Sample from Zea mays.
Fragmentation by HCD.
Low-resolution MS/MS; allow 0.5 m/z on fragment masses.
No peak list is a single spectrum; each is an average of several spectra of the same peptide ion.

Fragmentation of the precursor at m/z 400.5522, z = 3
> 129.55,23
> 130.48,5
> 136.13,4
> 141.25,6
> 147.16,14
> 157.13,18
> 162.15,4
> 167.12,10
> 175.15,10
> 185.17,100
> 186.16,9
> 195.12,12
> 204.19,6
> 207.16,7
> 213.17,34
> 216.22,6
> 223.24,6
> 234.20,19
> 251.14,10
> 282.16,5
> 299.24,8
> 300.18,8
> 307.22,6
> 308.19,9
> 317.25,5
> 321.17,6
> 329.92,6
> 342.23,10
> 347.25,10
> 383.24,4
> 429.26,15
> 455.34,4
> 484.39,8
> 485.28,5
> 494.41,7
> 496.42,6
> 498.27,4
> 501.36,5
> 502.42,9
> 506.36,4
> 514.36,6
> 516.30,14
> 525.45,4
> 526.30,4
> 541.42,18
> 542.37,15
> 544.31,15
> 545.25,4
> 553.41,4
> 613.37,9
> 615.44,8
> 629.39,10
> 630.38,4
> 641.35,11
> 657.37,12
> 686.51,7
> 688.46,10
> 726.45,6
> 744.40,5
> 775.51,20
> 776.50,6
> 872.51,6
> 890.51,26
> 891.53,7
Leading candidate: VLPDSFGHLSK
Certainty: 0.99
Mods: none
Formula: C55H86N14O16
Theoretical neutral mass: 1198.6346 Da
Bonds covered: 9 of 10
Annotated peaks: 147.16 (y1); 234.20 (y2); 347.25 (y3); 484.39 (y4); 541.42 (y5); 688.46 (y6); 775.51 (y7); 890.51 (y8); 213.17 (b2); 216.22 (y2-H2O); 872.51 (y8-H2O); 195.12 (b2-H2O); 641.35 (b6-H2O); 185.17 (a2); 776.50 (y7 iso1); 891.53 (y8 iso1)